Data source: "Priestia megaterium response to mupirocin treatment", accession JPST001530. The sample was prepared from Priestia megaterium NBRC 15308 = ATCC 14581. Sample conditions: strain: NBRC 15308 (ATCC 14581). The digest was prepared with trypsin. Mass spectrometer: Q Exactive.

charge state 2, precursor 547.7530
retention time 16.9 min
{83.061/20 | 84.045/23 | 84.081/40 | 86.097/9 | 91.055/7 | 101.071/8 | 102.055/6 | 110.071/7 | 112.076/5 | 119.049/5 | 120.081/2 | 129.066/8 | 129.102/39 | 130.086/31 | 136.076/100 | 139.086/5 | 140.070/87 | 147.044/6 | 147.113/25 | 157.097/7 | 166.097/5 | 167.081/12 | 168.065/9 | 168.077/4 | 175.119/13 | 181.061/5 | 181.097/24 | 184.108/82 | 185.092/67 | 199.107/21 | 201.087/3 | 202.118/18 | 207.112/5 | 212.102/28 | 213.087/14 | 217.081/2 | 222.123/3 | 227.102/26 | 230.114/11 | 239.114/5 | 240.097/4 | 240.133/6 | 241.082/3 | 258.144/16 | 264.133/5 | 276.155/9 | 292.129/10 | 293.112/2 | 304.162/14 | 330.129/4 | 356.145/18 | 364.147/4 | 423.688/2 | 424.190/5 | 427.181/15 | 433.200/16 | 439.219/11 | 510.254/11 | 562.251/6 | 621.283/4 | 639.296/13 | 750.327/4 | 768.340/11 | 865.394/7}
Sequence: QTPEEAYEK [firm]
Chemical formula: C47H71N11O19
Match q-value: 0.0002
Protein match: D-alanine aminotransferase (dat, A0A0B6AVJ8)
Protein positions: 119-127
Species: Priestia megaterium
Precursor neutral mass: 1093.491 Da
Peak labels: 147.113 [y1] | 276.155 [y2] | 439.219 [y3] | 510.254 [y4] | 639.296 [y5] | 768.340 [y6] | 865.394 [y7] | 433.200 [y7^2] | 230.114 [b2] | 129.102 [y1-H2O] | 130.086 [y1-NH3] | 258.144 [y2-H2O] | 621.283 [y5-H2O] | 750.327 [y6-H2O] | 424.190 [y7-H2O^2] | 212.102 [b2-H2O] | 213.087 [b2-NH3] | 101.071 [a1] | 202.118 [a2] | 330.129 [int EEA] | 356.145 [int PEE] | 427.181 [int PEEA] | 84.045 [imm E-H2O] | 84.081 [imm K-NH3] | 102.055 [imm E] | 136.076 [imm Y]